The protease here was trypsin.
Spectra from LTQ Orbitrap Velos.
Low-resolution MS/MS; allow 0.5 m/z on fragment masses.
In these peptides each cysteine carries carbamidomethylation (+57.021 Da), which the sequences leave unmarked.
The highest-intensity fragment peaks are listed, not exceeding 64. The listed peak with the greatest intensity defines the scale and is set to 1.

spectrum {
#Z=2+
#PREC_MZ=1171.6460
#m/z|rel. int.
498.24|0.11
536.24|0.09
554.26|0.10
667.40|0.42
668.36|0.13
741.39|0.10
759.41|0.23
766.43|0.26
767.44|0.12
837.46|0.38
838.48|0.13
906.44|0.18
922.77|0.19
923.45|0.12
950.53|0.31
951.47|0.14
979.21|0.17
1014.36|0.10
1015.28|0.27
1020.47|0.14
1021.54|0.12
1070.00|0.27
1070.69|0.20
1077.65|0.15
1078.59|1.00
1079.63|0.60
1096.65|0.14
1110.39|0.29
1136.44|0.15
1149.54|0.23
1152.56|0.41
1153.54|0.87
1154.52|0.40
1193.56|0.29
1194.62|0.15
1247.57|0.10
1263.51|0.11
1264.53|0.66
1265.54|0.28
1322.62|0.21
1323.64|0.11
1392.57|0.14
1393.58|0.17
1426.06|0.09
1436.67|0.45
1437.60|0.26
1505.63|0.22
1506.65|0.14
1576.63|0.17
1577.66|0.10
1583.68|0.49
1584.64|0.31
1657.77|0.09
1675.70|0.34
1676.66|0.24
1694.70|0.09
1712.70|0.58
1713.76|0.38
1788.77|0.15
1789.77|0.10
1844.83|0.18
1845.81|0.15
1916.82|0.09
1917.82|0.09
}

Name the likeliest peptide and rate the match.
AIEALK(+4.03)EFNEDGALAVLQQFK(+4.03), 99%

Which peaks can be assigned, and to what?
b5+ 498.24 | y4-H2O+ 536.24 | y4+ 554.26 | y5+ 667.40 | y5+ isotope 668.36 | b7-H2O+ 741.39 | b7+ 759.41 | y6+ 766.43 | y6+ isotope 767.44 | y7+ 837.46 | y7+ isotope 838.48 | b8+ 906.44 | y16++ 923.45 | y8+ 950.53 | y8+ isotope 951.47 | y18++ 1015.28 | b9+ 1020.47 | y9+ 1021.54 | y19-H2O++ 1070.69 | y10+ 1078.59 | y10+ isotope 1079.63 | b20++ 1096.65 | b10+ 1149.54 | y11+ 1193.56 | y11+ isotope 1194.62 | b11-NH3+ 1247.57 | b11+ 1264.53 | b11+ isotope 1265.54 | y12+ 1322.62 | y12+ isotope 1323.64 | b13+ 1392.57 | y13+ 1436.67 | y13+ isotope 1437.60 | b14+ 1505.63 | b14+ isotope 1506.65 | b15+ 1576.63 | b15+ isotope 1577.66 | y14+ 1583.68 | y14+ isotope 1584.64 | b16-H2O+ 1657.77 | b16+ 1675.70 | b16+ isotope 1676.66 | y15+ 1712.70 | y15+ isotope 1713.76 | b17+ 1788.77 | b17+ isotope 1789.77 | y16+ 1844.83 | y16+ isotope 1845.81 | b18+ 1916.82 | b18+ isotope 1917.82

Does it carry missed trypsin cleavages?
Zero missed sites.

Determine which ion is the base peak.
The ion y10+ gives the peak at m/z 1078.59; it corresponds to the last 10 residues (GALAVLQQFK), charge 1+.

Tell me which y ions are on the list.
y4, y5, y6, y7, y8, y9, y10, y11, y12, y13, y14, y15, y16 and y18.

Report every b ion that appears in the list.
b5, b7, b8, b9, b10, b11, b13, b14, b15, b16, b17, b18 and b20.